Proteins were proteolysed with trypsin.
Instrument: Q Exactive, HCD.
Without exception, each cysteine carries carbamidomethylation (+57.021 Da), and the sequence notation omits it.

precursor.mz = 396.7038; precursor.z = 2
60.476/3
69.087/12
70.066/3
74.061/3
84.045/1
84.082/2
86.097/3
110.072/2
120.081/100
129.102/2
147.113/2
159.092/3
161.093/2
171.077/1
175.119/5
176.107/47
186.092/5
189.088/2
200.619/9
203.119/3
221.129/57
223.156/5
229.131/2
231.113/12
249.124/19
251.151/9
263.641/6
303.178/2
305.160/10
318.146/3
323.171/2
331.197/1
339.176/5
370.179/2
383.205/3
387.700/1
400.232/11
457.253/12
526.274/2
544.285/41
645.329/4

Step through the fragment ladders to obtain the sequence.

Converting the precursor at m/z 396.7038 (2+) to neutral mass gives 791.393 Da.

y series, C-terminal end first, starting from the mass of water plus a proton (19.018):
y1 175.119: +156.101 = R
y ion 303.178: +128.059 = maybe Q, or A + G; order not shown
y ion 400.232: +97.054 = P
y ion 457.253: +57.021 = G
y ion 544.285: +87.032 = S
y ion 645.329: +101.044 = T
Beyond the last y ion, up to the whole peptide (MH+): 147.07 = F

Putting the steps together: FTSGP<gap 128.059>R. This is not a full sequence.

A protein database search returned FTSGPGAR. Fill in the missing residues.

GA weighs 128.059, for the gap of 128.059.
The peptide's calculated mass is 791.393 Da.

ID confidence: 99%
Annotated peaks: imm P at 70.07; imm T at 74.06; imm F at 120.08; internal TS-CO at 161.09; internal TS-H2O at 171.08; y1 at 175.12; internal TS at 189.09; y4++ at 200.62; a2 at 221.13; y5++ at 229.13; b2-H2O at 231.11; b2 at 249.12; y6-H2O++ at 263.64; y3 at 303.18; b3-H2O at 318.15; y7++ at 323.17; y4-NH3 at 383.21; precursor-H2O++ at 387.70; y4 at 400.23; y5 at 457.25; y6-H2O at 526.27; y6 at 544.29; y7 at 645.33